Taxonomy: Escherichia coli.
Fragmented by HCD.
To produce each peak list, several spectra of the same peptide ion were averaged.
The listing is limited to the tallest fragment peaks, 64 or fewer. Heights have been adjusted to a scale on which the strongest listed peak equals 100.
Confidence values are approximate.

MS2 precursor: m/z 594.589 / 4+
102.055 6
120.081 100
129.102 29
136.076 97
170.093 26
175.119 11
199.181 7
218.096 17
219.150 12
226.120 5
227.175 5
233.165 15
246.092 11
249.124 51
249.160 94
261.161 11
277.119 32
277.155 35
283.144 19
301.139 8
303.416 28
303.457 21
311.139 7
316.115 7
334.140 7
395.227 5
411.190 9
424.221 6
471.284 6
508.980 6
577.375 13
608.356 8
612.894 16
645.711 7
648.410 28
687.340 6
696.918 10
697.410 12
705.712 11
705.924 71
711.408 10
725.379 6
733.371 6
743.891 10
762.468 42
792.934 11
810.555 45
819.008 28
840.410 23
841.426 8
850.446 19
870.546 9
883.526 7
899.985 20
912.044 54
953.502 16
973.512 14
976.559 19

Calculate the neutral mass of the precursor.
From (m/z − 1.00728) × 4 we get 2374.327 Da.

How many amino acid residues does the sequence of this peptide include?
Length: 21 residues.

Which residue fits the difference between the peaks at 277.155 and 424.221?
Taking the difference yields 147.066, in agreement with phenylalanine (F), residue mass 147.068.

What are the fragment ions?
175.12 is y1+ +R; 810.56 is y7+; 577.38 is y10++ +TNK; 612.89 is y11++ +A; 648.41 is y12++ +A; 705.92 is y13++ +D; 762.47 is y14++ +I; 819.01 is y15++ +L; 883.53 is y16++ +E; 912.04 is y17++ +G; 608.36 is y17+++; 976.56 is y18++ +E; 277.16 is b2+ +LY; 424.22 is b3+ +F; 696.92 is y13-H2O++; 697.41 is y13-NH3++; 249.16 is a2+; 199.18 is internal-LI-CO; 227.18 is internal-LI; 249.12 is internal-FE-CO; 277.12 is internal-FE; 283.14 is internal-YF-CO; 311.14 is internal-YF; 316.12 is internal-EGE; 334.14 is internal-FEG; 102.06 is imm E; 120.08 is imm F; 136.08 is imm Y

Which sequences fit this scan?
LYFEGELIDAATNKPVIKVVR
Match confidence: 0.99
Close rivals: none in contention

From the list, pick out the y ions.
y1, y7, y10, y11, y12, y13, y14, y15, y16, y17 and y18.